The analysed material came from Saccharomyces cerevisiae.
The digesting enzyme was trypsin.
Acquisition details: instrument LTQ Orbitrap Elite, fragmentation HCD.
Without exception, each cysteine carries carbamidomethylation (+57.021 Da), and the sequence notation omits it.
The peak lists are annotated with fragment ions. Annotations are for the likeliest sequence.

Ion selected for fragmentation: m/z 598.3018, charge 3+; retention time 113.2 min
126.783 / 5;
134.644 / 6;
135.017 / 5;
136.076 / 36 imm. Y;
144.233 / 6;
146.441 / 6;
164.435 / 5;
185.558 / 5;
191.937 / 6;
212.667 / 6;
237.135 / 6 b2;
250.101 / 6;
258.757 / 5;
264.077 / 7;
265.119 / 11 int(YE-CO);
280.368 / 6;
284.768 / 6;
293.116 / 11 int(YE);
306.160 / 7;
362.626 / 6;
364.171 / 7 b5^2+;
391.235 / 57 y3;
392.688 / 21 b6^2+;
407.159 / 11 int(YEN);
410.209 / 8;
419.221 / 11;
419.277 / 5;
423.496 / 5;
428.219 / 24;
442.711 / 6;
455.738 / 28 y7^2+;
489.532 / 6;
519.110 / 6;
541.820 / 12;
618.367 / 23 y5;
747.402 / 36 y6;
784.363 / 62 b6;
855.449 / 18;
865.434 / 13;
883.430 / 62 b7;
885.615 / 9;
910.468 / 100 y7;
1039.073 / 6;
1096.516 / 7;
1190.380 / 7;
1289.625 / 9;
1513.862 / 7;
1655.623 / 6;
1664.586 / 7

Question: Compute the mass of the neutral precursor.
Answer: (m/z − 1.00728) × 3 = 1791.884 Da.

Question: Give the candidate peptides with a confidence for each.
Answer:
#1 VHFK(+100.02)DGVYENIPFK | 90%

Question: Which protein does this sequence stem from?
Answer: Cytochrome c oxidase subunit 8, mitochondrial (COX8, P04039), residues 28 to 41.

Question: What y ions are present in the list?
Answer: y3, y5, y6 and y7.

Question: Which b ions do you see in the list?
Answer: b2, b5, b6 and b7.

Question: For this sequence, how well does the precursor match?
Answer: Error +0.2 ppm vs. calculated m/z 598.3017.